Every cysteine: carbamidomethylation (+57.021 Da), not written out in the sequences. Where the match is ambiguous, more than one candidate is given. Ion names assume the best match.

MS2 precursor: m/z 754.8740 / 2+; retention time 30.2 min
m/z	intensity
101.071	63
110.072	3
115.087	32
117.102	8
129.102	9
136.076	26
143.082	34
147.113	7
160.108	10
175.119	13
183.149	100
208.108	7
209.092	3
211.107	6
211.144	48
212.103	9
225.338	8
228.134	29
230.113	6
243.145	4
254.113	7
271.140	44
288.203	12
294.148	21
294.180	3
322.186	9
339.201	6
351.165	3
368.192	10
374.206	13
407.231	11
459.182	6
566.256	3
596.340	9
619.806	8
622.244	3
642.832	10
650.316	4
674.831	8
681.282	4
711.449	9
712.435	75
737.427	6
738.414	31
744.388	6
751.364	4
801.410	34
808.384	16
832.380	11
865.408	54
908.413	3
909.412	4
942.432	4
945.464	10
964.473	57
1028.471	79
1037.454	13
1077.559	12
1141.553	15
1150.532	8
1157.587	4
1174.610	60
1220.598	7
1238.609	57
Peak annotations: 147.113: y1, 294.148: y2, 407.231: y3, 650.316: y5, 751.364: y6, 808.384: y7, 865.408: y8, 1028.471: y9, 1141.553: y10, 1238.609: y11, 619.806: y11++, 143.082: b1, 271.140: b2, 368.192: b3, 129.102: y1-H2O, 744.388: y7-CH4SO, 801.410: y8-CH4SO, 964.473: y9-CH4SO, 1077.559: y10-CH4SO, 1174.610: y11-CH4SO, 1220.598: y11-H2O, 674.831: y12-H2O++, 254.113: b2-NH3, 351.165: b3-NH3, 115.087: a1, 243.145: a2, 339.201: internal QPI, 374.206: internal PIY, 101.071: Q immonium, 136.076: Y immonium
Candidate peptides:
- [Carbamyl]-VQPIYGGTNEIM[Oxidation]K, 0.75
Observed mass: 1507.733 Da

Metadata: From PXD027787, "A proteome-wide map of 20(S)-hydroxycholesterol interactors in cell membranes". In terms of species, the sample is from Mus musculus. Sample details: strain: NIH3T3; material: cell lysate; extract: biotinylated 20(S)-hydroxycholesterol probe pulldown. Proteins were subjected to digestion with trypsin. The method of fragmentation was HCD.